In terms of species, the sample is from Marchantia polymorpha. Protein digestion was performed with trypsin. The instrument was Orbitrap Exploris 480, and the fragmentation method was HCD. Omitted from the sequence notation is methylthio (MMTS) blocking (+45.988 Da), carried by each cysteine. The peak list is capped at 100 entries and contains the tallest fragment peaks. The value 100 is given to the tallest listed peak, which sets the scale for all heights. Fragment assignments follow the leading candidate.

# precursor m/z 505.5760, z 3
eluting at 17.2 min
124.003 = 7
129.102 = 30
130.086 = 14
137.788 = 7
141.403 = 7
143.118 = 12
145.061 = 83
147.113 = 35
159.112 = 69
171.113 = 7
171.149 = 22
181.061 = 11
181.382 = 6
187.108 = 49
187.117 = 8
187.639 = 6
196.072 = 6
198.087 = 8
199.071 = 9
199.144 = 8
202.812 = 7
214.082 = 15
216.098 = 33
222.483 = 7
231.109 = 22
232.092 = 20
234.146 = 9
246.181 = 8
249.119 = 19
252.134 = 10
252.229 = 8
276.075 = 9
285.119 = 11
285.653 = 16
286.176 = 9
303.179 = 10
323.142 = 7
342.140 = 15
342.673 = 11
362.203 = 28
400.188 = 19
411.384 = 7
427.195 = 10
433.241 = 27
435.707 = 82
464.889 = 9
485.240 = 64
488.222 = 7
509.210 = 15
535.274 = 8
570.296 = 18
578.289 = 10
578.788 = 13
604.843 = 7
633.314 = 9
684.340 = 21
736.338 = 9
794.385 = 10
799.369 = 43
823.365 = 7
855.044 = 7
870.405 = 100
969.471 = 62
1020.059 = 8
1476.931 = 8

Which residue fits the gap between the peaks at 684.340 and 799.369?
With a residue mass of 115.027, aspartate (D) matches the gap of 115.029.

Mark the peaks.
[(147.113, "y1 +K"), (234.146, "y2 +S"), (362.203, "y4 +AG"), (433.241, "y5 +A"), (570.296, "y6 +H"), (285.653, "y6^2"), (684.340, "y7 +N"), (342.673, "y7^2"), (799.369, "y8 +D"), (400.188, "y8^2"), (870.405, "y9 +A"), (435.707, "y9^2"), (969.471, "y10 +V"), (485.240, "y10^2"), (578.289, "y12^2 +SV"), (145.061, "b2 +SG"), (232.092, "b3 +S"), (129.102, "y1-H2O"), (130.086, "y1-NH3"), (427.195, "y9-NH3^2"), (633.314, "y13-H2O^2"), (214.082, "b3-H2O"), (342.140, "b4-H2O"), (143.118, "internal VA-CO"), (159.112, "internal SV-CO"), (171.113, "internal VA"), (171.149, "internal VV-CO"), (187.108, "internal SV"), (198.087, "internal SQ-H2O"), (199.144, "internal VV"), (216.098, "internal SQ"), (286.176, "internal SVV"), (578.788, "y12^2 M+1")]

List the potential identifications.
- SGSQSVVADNHAAGSK, probability 99%

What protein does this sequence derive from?
DCD domain-containing protein (Mp_6g13020, A0AAF6BRI3), residues 535 to 550; number of other genes with the same peptide: 1.

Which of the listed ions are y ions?
y1, y2, y4, y5, y6, y7, y8, y9, y10 and y12.

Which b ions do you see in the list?
b2 and b3.

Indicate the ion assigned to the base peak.
m/z 870.405 is identified as y9, representing the last 9 residues (ADNHAAGSK), charge 1+.